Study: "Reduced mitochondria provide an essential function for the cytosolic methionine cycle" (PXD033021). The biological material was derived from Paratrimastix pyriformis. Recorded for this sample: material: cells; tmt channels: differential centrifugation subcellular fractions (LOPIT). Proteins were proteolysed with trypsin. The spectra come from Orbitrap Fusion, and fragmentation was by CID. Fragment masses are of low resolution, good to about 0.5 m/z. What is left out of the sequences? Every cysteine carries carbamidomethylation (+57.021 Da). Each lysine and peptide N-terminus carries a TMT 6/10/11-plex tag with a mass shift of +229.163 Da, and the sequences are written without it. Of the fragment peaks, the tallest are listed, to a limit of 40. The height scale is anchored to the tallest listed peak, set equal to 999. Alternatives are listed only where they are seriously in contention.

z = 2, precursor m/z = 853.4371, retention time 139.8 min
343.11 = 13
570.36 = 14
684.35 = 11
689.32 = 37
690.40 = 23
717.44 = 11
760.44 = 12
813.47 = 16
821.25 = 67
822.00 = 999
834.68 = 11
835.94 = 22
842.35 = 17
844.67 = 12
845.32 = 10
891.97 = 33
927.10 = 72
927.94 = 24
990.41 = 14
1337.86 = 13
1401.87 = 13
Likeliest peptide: LNIM[Oxidation]PFFYEMR (confidence 85%)
Formula: C77[13C]4H121N16[15N]O19S2 | Theoretical neutral mass: 1704.8571 Da | Error: +1.5 ppm | Explained intensity: 4% | Protein: 60S acidic ribosomal protein P0 (PAPYR_723, A0ABQ8UW67) | Protein positions: 181-191 | Taxon: Paratrimastix pyriformis | Observed mass: 1704.860 Da
Ions assigned: 570.36 b3; 689.32 a4